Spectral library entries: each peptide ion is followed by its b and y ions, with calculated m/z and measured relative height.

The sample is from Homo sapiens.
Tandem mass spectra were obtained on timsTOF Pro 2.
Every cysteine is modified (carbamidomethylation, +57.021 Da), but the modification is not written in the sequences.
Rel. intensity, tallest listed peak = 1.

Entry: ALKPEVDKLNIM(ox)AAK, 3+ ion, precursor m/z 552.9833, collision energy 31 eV
218.150 0.29 <y2>
289.187 0.29 <y3>
410.276 0.21 <b4>
436.222 0.19 <y4>
539.319 0.09 <b5>
549.307 0.36 <y5>
559.816 0.43 <y10²⁺>
624.337 0.30 <y11²⁺>
638.387 0.29 <b6>
663.349 0.46 <y6>
672.863 1.00 <y12²⁺>
736.911 0.86 <y13²⁺>
753.414 0.88 <b7>
776.433 0.21 <y7>
793.453 0.11 <y14²⁺>
1019.555 0.11 <y9>
1118.624 0.20 <y10>
1247.666 0.19 <y11>

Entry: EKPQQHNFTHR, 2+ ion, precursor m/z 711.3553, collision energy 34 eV
312.178 1.00 <y2>
611.315 0.19 <b5>
674.337 0.19 <y5>
862.417 0.62 <b7>
1164.566 0.53 <y9>
1247.592 0.19 <b10>

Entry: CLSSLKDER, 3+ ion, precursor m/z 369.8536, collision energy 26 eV
274.145 0.53 <y4²⁺>
304.162 0.64 <y2>
345.186 0.35 <b6²⁺>
417.719 0.06 <y7²⁺>
419.188 0.53 <y3>
547.283 1.00 <y4>
660.367 0.53 <y5>
747.400 0.16 <y6>
834.432 0.13 <y7>